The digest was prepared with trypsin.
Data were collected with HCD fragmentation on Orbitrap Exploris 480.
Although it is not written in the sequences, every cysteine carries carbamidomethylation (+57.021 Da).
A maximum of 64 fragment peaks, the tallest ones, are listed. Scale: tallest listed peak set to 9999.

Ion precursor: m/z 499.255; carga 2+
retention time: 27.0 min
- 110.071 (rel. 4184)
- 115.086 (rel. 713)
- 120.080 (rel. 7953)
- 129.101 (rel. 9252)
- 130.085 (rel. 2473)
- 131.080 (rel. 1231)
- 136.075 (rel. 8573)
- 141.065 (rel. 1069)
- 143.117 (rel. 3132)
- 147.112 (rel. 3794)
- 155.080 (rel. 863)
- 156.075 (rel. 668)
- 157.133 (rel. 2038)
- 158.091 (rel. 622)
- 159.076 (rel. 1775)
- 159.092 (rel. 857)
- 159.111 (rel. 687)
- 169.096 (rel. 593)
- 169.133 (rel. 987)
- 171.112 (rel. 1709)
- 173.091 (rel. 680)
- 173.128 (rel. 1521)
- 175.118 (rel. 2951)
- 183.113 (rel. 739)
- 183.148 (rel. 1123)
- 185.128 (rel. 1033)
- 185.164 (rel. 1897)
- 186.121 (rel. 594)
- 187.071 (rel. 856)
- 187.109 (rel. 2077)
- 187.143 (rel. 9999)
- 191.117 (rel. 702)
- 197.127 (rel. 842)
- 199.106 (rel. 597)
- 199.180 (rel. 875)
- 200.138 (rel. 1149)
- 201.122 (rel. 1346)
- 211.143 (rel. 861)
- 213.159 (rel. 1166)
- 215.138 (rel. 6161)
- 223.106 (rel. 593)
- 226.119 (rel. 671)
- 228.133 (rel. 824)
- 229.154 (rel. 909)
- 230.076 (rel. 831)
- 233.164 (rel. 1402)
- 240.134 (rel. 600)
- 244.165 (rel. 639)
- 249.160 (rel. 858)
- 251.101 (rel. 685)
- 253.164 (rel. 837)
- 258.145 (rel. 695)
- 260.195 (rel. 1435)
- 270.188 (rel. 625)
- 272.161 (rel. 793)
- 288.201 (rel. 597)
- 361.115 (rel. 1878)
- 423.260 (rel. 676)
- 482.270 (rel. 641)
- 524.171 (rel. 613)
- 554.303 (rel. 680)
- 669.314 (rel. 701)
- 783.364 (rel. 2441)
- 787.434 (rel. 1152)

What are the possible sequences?
TLNDMYLK - 98%

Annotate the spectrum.
y1 147.11, y2 260.20, y3 423.26, y4 554.30, y6 783.36, b2 215.14, y1-H2O 129.10, y1-NH3 130.09, b2-H2O 197.13, a2 187.14, internal-NDM 361.12, Y immonium 136.08

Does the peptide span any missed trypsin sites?
No, none.

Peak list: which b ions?
b2.

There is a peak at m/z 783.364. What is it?
mz=783.364; ion=y6; description=the last 6 residues (NDMYLK), charge 1+

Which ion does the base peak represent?
Peak m/z 187.143 -> a2: the first 2 residues (TL), charge 1+, minus CO.